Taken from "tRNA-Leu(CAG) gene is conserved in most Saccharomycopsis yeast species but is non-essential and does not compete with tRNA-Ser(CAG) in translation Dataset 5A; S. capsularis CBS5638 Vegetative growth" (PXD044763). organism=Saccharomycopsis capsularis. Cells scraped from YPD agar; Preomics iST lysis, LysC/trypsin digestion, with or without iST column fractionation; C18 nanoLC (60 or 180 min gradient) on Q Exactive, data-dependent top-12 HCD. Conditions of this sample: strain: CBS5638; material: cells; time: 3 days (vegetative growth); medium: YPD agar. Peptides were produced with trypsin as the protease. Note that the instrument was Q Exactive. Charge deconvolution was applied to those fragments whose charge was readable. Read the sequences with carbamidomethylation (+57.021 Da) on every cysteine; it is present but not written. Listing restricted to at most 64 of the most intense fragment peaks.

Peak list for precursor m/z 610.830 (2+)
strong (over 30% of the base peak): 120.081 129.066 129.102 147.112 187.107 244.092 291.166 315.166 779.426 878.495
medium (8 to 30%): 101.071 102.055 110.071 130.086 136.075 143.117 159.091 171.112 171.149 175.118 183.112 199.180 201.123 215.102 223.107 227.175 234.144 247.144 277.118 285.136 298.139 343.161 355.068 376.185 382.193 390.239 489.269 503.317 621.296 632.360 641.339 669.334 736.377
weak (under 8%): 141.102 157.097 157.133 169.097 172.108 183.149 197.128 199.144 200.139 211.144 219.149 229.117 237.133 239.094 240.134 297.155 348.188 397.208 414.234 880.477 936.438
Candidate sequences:
1. GADVVFEIVGSK - firm
PTMs: none | Molecular formula: C55H89N13O18 | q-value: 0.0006 | Order taken from the database: G1-A2, I8-V9
Fragment annotation: a2 = 101.071; imm(E) = 102.055; imm(F) = 120.081; b2 = 129.066; y1-H2O = 129.102; y1-NH3 = 130.086; y1 = 147.112; int VG = 157.097; int VV-CO = 171.149; int DV-CO = 187.107; int VV = 199.144; int DV = 215.102; int VF-CO = 219.149; y2 = 234.144; b3 = 244.092; int VF = 247.144; int FE = 277.118; y3 = 291.166; a4 = 315.166; b4 = 343.161; int VFE = 376.185; int VFEI = 489.269; y5 = 503.317; y6 = 632.360; y7 = 779.426; y8 = 878.495